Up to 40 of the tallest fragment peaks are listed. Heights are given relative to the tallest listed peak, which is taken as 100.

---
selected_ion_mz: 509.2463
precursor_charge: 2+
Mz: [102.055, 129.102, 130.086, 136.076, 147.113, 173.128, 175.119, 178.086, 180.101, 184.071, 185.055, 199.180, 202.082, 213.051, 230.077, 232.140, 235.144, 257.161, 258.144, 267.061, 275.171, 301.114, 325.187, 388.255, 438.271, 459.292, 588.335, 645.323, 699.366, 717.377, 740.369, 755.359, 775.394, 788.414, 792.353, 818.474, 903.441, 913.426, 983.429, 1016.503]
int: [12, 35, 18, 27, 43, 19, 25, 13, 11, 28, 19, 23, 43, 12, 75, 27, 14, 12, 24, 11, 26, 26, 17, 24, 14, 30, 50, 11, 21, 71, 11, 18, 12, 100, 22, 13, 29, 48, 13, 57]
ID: NDAEEALQK
Confidence: 0.99
Mods: none
Formula: C41H68N12O18
Monoisotopic mass: 1016.4775 Da
Neutral mass: 1016.478 Da
Order taken from the database: none
Labelled peaks: 147.113: y(1), 275.171: y(2), 388.255: y(3), 459.292: y(4), 588.335: y(5), 717.377: y(6), 788.414: y(7), 903.441: y(8), 230.077: b(2), 301.114: b(3), 129.102: y(1)-H2O, 130.086: y(1)-NH3, 257.161: y(2)-H2O, 258.144: y(2)-NH3, 699.366: y(6)-H2O, 213.051: b(2)-NH3, 202.082: a(2), 102.055: imm(E)

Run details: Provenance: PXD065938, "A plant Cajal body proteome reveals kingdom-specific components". Source organism: Nicotiana benthamiana. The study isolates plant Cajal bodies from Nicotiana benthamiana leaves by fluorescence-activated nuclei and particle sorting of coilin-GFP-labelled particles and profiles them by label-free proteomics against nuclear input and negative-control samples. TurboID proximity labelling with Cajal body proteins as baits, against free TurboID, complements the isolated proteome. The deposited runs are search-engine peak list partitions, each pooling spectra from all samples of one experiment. Sample details: material: leaf nuclear fractions and isolated Cajal bodies; extract: fluorescence-activated sorted nuclei and particles, crosslink reversed; method: label-free, Orbitrap Exploris 480, top20 HCD; pooled peak list. Enzymatic digestion was performed using trypsin. The peak lists were processed by MaxQuant, which moves fragments of known charge to their 1+ m/z.